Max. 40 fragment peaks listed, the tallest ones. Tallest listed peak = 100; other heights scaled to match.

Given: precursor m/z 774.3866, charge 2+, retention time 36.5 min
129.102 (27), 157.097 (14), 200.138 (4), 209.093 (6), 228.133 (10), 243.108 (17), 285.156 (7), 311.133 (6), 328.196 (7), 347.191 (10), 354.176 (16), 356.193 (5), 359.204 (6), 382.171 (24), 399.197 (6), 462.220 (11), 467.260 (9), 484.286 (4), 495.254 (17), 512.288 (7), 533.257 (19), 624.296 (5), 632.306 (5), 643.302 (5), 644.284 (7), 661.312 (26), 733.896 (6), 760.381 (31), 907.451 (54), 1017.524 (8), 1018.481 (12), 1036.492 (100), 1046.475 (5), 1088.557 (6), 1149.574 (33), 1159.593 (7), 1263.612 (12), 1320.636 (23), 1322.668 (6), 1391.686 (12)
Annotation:
347.191,y3
462.220,y4
533.257,y5
661.312,y6
760.381,y7
907.451,y8
1036.492,y9
1149.574,y10
1263.612,y11
632.306,y11(2+)
1320.636,y12
1391.686,y13
157.097,b2
228.133,b3
285.156,b4
399.197,b5
512.288,b6
643.302,y6-18
644.284,y6-17
1018.481,y9-18
382.171,b5-17
495.254,b6-17
624.296,b7-17
129.102,a2
200.138,a3
484.286,a6
243.108,internal AGN
356.193,internal AGNI
Rank 1: GVAGNIEFVQADAEK
Posterior probability: 99%
Calculated monoisotopic mass: 1546.7627 Da
Error: -2.6 ppm
Intensity explained: 85%
Bonds covered: 11 of 14
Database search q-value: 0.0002

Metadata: The protein sample was treated with trypsin for digestion. MS instrument: LTQ Orbitrap Elite | fragmentation: HCD.